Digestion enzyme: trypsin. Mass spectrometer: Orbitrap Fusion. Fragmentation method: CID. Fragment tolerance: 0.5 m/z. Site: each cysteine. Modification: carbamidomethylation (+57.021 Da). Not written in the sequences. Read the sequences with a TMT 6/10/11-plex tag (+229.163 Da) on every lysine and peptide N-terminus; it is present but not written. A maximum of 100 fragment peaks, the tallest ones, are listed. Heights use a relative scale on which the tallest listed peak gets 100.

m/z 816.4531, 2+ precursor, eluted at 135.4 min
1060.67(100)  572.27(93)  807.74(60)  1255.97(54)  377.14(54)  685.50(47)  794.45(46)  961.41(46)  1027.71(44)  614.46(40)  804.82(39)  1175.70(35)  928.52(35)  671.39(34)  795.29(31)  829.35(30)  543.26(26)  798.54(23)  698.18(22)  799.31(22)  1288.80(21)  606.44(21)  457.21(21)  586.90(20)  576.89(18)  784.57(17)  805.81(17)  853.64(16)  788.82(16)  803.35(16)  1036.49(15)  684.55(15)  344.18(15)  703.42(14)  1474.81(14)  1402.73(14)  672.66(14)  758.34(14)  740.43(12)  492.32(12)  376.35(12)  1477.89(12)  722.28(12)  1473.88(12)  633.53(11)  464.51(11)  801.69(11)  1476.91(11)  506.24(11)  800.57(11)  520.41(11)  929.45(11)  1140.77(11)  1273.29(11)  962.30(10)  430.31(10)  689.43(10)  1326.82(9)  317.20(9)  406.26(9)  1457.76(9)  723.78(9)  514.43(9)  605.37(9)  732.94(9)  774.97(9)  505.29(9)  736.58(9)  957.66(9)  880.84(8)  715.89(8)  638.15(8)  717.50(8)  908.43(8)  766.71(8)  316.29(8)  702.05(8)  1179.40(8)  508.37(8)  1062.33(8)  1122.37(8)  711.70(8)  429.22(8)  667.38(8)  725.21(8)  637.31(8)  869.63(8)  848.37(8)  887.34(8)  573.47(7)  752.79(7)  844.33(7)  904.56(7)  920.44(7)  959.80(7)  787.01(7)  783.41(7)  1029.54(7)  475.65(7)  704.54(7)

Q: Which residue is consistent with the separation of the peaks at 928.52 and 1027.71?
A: The peaks are 99.19 apart, matching valine (V) with residue mass 99.07.

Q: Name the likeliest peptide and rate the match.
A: NIDVSAVVIDAMR
Est. probability: 99%

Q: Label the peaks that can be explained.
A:
a1 316.29
b1 344.18
y3 377.14
a2 429.22
b2 457.21
y4 492.32
b3 572.27
y5 605.37
b4 671.39
b5-H2O 740.43
b5 758.34
y7 803.35
precursor-H2O²⁺ 807.74
b6 829.35
b7 928.52
b7 isotope 929.45
y9 961.41
y9 isotope 962.30
b8 1027.71
y10 1060.67
b9 1140.77
y11 1175.70
y12 1288.80
b11 1326.82
b12 1457.76

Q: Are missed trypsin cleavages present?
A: Count: 0.

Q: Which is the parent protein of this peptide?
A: Methyltransferase type 11 domain-containing protein (PAPYR_6439, A0ABQ8UF84), residues 69 to 81.

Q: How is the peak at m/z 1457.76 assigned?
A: The peak at m/z 1457.76 is assigned to b12, which represents the first 12 residues (NIDVSAVVIDAM), charge 1+.

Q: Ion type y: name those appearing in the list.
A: y3, y4, y5, y7, y9, y10, y11 and y12.